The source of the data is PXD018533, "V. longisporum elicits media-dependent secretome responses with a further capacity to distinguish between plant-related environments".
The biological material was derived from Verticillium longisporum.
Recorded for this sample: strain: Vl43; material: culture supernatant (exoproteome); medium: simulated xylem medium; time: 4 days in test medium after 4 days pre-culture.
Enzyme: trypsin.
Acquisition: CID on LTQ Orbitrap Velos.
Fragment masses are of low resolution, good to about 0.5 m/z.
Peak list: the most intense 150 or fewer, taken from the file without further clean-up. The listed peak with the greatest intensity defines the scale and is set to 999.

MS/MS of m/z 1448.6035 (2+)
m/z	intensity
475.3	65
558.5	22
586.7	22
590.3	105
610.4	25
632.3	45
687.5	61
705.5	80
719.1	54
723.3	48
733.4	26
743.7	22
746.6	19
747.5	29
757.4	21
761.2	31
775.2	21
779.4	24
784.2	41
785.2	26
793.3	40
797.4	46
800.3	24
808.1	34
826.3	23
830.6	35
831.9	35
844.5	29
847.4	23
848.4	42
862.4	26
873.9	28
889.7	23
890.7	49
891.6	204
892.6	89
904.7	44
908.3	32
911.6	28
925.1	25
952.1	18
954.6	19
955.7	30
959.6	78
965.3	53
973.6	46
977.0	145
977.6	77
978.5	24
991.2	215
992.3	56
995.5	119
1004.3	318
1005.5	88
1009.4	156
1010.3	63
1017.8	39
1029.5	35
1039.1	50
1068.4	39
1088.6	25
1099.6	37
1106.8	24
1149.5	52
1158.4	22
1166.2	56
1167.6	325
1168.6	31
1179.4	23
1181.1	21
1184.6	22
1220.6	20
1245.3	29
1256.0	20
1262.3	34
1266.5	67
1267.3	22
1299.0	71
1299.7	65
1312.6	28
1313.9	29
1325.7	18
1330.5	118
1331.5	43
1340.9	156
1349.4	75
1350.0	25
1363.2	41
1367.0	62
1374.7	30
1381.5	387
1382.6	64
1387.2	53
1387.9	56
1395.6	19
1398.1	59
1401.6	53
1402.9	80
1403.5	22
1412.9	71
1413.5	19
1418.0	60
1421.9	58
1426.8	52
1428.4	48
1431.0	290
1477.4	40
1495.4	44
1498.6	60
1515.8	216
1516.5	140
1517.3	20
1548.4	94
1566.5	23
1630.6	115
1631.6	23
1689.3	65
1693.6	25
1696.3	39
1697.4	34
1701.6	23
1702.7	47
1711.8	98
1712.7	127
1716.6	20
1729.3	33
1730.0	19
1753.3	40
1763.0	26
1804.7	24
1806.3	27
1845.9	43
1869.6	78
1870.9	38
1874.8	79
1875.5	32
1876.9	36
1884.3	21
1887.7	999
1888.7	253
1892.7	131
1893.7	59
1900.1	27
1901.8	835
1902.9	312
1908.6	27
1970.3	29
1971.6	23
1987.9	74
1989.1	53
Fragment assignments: 475.3 is y4, 590.3 is y5, 733.4 is b7, 862.4 is b8, 891.6 is y7, 892.6 is y7 isotope, 991.2 is b9-H2O, 992.3 is b9-H2O isotope, 1004.3 is y8, 1005.5 is y8 isotope, 1009.4 is b9, 1010.3 is b9 isotope, 1149.5 is y9-H2O, 1167.6 is y9, 1168.6 is y9 isotope, 1266.5 is b11, 1312.6 is y10-H2O, 1330.5 is y10, 1331.5 is y10 isotope, 1381.5 is b12, 1382.6 is b12 isotope, 1401.6 is y11, 1495.4 is b13, 1515.8 is y12, 1548.4 is b14-H2O, 1566.5 is b14, 1630.6 is y13, 1631.6 is y13 isotope, 1711.8 is b15-H2O, 1712.7 is b15-NH3, 1874.8 is b16-H2O, 1887.7 is y15, 1888.7 is y15 isotope, 1892.7 is b16, 1893.7 is b16 isotope
Interpretation: TPTSGC[+57.0215]EEFPC[+57.0215]DNAYYLWDDVQTK (confidence 99%)
Formula: C126H178N30O45S2; Calculated mass: 2895.2004 Da; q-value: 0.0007; Protein match: DNase1 protein (HYQ45_014236, A0A8I3ALZ2); Position in protein: 120-143; Species: Verticillium longisporum